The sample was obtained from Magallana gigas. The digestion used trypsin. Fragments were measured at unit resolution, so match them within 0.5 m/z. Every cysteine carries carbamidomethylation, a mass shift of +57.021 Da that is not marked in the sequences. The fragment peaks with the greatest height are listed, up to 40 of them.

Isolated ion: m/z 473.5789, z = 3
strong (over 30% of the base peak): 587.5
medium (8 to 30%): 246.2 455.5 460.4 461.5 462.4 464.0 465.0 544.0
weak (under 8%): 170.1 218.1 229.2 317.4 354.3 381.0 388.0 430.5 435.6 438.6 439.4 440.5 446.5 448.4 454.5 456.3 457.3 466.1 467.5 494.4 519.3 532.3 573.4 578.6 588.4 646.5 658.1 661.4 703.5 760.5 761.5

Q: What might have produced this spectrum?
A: NMSVKPANLM[Oxidation]AAR
Confidence in the match: 95%

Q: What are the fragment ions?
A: y4 = 464.0, y9++ = 494.4, y10++ +V = 544.0, a2 = 218.1, y2 or b2 = 246.2, y11++ or b11++ = 587.5, y4 13C = 465.0

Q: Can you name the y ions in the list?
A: y4, y9 and y10.

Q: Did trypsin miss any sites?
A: Zero missed sites.

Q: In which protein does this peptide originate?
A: Mitochondrial carrier-like protein 2 (CGI_10005407, K1RP69), residues 240 to 252.

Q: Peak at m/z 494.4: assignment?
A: The ion y9++ gives the peak at m/z 494.4; it corresponds to the last 9 residues (KPANLMAAR), charge 2+.